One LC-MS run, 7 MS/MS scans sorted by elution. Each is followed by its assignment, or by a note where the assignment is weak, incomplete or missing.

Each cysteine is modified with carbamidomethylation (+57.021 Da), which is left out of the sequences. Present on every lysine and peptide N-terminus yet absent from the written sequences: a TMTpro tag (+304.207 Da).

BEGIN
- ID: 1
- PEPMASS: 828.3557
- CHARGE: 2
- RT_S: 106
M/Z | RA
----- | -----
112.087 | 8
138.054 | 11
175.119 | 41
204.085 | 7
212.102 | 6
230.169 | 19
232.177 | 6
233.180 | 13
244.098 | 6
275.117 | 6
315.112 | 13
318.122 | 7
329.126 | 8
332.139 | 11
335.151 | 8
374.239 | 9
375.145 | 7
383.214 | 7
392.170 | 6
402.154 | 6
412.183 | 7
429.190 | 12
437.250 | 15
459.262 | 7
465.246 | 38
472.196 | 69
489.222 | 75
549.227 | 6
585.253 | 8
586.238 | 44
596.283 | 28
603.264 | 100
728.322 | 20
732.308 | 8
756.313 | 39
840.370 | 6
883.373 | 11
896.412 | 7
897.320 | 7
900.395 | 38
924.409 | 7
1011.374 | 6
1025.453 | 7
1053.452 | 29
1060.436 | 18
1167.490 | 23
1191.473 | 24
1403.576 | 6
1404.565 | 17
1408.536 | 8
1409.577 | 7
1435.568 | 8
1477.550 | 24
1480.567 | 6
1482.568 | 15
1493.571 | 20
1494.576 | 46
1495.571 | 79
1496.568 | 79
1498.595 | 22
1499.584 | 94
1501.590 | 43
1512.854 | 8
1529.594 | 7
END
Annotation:
112.087,R-NH3 immonium
175.119,y1
212.102,internal-NP
315.112,internal-PGC
318.122,y2-NH3
329.126,internal-CPA
335.151,y2
375.145,y3-NH3
392.170,y3
412.183,internal-PAEN
437.250,a1
465.246,b1
472.196,y4-NH3
489.222,y4
586.238,y5-NH3
596.283,b2
603.264,y5
728.322,a3
732.308,y6
756.313,b3
883.373,y8-NH3
896.412,a5
900.395,y8
924.409,b5
1025.453,a6
1053.452,b6
1060.436,y9
1167.490,b7
1191.473,y10
Candidates, best first:
- CMCPAENPGCR, probability 99%
Elemental formula: C58[13C]7H107N19[15N]2O21S4
Bonds covered: 9 of 10
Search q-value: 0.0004
Precursor neutral mass: 1654.697 Da
Order taken from the database: P4-A5

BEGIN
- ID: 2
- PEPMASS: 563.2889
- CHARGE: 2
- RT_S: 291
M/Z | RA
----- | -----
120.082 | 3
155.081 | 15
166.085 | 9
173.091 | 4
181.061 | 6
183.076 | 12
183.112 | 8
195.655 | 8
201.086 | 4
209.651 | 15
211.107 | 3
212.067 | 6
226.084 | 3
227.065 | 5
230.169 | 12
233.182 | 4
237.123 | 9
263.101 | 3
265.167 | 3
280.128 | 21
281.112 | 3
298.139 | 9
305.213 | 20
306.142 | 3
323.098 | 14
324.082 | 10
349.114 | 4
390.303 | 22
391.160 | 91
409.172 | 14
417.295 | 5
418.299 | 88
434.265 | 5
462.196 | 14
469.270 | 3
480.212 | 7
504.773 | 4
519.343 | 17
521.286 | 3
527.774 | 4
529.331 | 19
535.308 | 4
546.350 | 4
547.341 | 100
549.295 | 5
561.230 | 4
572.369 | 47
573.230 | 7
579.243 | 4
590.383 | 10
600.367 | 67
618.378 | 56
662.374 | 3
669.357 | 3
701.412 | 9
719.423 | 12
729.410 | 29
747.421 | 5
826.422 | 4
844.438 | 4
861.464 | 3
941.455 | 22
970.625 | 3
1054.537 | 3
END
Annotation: no assignments
Candidates, best first: unidentified
Precursor neutral mass: 1124.563 Da

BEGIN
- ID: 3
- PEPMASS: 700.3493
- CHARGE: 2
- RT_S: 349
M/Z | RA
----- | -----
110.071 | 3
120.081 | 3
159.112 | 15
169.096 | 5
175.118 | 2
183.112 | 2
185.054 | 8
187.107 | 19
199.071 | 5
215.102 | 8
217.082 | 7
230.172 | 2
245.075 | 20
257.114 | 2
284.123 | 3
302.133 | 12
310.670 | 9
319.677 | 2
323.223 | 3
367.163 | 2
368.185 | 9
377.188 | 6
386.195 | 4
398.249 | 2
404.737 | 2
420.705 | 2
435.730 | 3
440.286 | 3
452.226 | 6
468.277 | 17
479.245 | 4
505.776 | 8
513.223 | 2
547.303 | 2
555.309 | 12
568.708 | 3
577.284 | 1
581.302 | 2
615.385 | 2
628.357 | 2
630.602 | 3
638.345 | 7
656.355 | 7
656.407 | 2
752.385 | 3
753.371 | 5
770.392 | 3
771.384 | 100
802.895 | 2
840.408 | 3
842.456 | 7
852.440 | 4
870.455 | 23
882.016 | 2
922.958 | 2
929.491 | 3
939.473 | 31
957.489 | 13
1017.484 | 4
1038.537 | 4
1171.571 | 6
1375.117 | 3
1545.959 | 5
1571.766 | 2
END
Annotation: no assignments
Candidates, best first: unassigned
Precursor neutral mass: 1398.684 Da

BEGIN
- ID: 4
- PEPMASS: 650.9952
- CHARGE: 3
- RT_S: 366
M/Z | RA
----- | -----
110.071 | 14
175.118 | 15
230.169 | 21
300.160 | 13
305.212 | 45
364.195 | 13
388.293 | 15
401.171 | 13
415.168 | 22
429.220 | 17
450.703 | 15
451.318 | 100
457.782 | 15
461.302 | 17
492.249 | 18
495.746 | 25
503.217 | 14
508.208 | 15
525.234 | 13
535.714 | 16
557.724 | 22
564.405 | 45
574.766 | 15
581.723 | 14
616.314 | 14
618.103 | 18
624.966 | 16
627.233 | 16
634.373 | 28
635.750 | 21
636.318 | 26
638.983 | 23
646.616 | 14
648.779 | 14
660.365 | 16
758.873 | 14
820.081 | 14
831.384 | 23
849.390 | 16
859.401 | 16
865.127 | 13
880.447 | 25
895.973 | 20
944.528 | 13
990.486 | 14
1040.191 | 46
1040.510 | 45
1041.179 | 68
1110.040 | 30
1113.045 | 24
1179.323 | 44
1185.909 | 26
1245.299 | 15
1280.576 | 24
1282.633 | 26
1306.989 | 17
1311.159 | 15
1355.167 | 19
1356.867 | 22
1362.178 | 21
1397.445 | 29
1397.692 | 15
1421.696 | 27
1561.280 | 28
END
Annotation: no assignments
Candidates, best first: no confident match
Precursor neutral mass: 1949.964 Da

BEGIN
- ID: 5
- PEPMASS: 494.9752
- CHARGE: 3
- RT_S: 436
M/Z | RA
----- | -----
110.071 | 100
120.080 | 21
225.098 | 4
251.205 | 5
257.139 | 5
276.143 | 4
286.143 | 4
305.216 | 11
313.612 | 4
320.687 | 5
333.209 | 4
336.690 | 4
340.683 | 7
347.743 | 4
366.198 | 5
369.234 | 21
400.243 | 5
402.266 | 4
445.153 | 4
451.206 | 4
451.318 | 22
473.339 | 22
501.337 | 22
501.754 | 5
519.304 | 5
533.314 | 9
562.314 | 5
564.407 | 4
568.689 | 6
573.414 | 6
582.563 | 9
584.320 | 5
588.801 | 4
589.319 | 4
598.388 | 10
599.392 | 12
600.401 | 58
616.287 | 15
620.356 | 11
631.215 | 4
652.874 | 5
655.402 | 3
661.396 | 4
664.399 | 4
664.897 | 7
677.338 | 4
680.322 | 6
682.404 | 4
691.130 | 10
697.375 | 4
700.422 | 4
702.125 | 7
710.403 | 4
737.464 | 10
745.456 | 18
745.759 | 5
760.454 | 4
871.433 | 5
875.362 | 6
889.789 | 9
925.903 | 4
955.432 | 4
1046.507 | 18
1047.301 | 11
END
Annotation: no assignments
Candidates, best first: unidentified
Precursor neutral mass: 1481.904 Da

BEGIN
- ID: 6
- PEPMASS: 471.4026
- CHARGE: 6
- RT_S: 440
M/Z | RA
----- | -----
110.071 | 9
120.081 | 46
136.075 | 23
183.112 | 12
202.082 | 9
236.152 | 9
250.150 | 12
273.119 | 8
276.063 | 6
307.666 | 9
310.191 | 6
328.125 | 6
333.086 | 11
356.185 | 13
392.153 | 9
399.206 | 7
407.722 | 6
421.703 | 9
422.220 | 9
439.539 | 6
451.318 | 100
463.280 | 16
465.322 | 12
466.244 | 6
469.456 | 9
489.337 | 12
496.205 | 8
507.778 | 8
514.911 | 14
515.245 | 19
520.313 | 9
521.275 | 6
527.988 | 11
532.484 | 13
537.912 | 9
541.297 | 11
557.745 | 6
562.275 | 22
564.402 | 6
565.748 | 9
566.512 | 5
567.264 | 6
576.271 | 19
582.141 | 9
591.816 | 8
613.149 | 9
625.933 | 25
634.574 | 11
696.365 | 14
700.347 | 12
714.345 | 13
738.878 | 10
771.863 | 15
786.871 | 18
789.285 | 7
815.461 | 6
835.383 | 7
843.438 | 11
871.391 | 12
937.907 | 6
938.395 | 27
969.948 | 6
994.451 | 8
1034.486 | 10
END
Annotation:
110.071,H immonium
136.075,Y immonium
250.150,b2++
273.119,internal-SNA
307.666,b3++
333.086,internal-DCG
451.318,y1
514.911,b11+++
515.245,b11+++ isotope
564.402,y2
567.264,b8-H2O++
576.271,b8++
714.345,b10++
771.863,b11++
871.391,b13-H2O++
937.907,b14++
994.451,b15++
Candidates, best first:
- GHDDLGDHYLDCGDLSNALK, probability 90%
Elemental formula: C108[13C]14H189N29[15N]4O41S
Bonds covered: 9 of 19
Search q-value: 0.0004
Precursor neutral mass: 2822.372 Da
Order taken from the database: G1-H2, D4-H8, Y9-L10, C12-D14, S16-A18

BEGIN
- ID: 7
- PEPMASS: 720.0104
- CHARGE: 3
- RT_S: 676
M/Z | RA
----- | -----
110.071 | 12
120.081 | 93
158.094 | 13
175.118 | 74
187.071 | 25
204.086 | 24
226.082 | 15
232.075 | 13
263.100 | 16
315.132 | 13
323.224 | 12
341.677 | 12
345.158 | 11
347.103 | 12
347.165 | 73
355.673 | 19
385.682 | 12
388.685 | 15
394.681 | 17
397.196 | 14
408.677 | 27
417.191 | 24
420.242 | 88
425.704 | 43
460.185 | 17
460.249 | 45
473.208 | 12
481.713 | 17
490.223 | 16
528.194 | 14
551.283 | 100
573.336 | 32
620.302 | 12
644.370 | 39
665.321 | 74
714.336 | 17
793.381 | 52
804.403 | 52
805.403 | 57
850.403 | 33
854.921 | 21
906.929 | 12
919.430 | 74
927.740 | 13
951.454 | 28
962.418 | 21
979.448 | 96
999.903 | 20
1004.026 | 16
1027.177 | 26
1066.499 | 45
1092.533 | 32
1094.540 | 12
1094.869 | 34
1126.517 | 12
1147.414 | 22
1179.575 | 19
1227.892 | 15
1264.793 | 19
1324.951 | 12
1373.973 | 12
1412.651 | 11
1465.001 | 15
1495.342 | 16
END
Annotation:
120.081,F immonium
158.094,y1-NH3
175.118,y1
187.071,internal-GE
232.075,internal-CA
345.158,internal-CAL
347.103,internal-DCA
347.165,y3
420.242,b1
460.185,internal-DCAL
460.249,y4
551.283,b2
573.336,y5
644.370,y6
665.321,b3
714.336,precursor-NH3+++
793.381,b4
804.403,y7
850.403,b5
919.430,y8
951.454,a6
962.418,b6-NH3
979.448,b6
1066.499,y9
1092.533,b7
1179.575,y10
Candidates, best first:
- DMNQGELFDCALLGDR, probability 99%
Elemental formula: C84[13C]7H145N23[15N]2O31S2
Bonds covered: 14 of 15
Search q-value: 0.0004
Precursor neutral mass: 2157.009 Da
Order taken from the database: G14-D15

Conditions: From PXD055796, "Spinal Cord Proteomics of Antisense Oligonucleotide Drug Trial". Sampled organism(s): Homo sapiens. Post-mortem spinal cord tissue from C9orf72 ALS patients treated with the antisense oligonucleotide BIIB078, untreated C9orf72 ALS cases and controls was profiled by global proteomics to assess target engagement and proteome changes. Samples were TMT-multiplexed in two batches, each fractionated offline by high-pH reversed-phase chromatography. Sample details: run type: fraction series; material: spinal cord tissue; extract: high-pH reversed-phase peptide fraction; fraction: 56. Proteins were proteolysed with trypsin. Acquisition details: instrument Orbitrap Astral, fragmentation HCD.